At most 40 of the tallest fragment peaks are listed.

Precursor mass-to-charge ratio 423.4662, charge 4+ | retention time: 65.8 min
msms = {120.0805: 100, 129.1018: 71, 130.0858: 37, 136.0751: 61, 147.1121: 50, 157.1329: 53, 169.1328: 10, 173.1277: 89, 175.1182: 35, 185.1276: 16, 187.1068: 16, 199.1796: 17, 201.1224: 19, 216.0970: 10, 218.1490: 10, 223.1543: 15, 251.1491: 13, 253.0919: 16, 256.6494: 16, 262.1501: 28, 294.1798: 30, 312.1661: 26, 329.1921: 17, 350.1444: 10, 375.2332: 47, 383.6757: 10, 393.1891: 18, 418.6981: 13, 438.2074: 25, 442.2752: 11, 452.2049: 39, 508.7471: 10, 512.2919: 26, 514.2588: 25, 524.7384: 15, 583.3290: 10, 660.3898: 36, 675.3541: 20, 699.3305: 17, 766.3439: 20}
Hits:
1. LREDHDHIYHLSR | firm
Modifications: none; Calculated monoisotopic mass: 1689.8336 Da; Precursor mass error: +1.3 ppm; Explained intensity: 31%; Bonds covered: 8 of 12; Protein match: Periplakin (PPL, A0A671V0I1); Position in protein: 113-125; Neutral mass: 1689.836 Da
Annotated peaks: 175.1182 [y(1) +R], 262.1501 [y(2) +S], 375.2332 [y(3) +L], 512.2919 [y(4) +H], 256.6494 [y(4)^2], 675.3541 [y(5) +Y], 514.2588 [b(4)], 766.3439 [b(6) +HD], 383.6757 [b(6)^2], 452.2049 [b(7)^2 +H], 508.7471 [b(8)^2 +I], 136.0751 [Y immonium]

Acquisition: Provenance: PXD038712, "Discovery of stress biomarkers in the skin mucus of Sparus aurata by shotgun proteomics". The sample originates from Sparus aurata. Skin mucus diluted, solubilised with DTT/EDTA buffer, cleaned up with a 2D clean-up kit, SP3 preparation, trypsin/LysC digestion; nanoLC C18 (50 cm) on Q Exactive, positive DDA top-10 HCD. Conditions of this sample: material: skin mucus; treatment: hypoxia. Digestion protease: trypsin. Tandem mass spectra were obtained on Q Exactive.